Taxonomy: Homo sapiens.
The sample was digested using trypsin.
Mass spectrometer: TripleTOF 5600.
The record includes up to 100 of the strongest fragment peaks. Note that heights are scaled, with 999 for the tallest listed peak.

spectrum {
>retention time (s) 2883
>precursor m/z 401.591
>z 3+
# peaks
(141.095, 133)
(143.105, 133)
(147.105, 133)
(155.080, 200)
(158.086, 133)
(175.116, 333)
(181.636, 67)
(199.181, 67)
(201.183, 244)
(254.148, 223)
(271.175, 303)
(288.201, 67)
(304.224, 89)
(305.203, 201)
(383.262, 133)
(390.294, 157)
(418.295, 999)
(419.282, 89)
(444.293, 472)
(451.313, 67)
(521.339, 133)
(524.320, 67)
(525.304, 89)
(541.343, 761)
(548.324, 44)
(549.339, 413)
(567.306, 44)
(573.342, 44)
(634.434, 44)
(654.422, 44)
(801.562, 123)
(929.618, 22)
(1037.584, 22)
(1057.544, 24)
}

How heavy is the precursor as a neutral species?
The expression (m/z − 1.00728) × 3 evaluates to 1201.751 Da.

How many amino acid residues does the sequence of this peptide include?
Its length is 8 residues.

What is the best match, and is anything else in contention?
[+304.2054]-IMLPGVLR
Conf.: high

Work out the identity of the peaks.
b1: 418.295
y5: 541.343
y4: 444.293
b2: 549.339
y1: 175.116
y5 2+: 271.175
internal PGV: 254.148
internal PG: 155.080
a2: 521.339
y2: 288.201
y5-NH3: 524.320
a3: 634.434
y6: 654.422

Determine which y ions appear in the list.
y1, y2, y4, y5 and y6.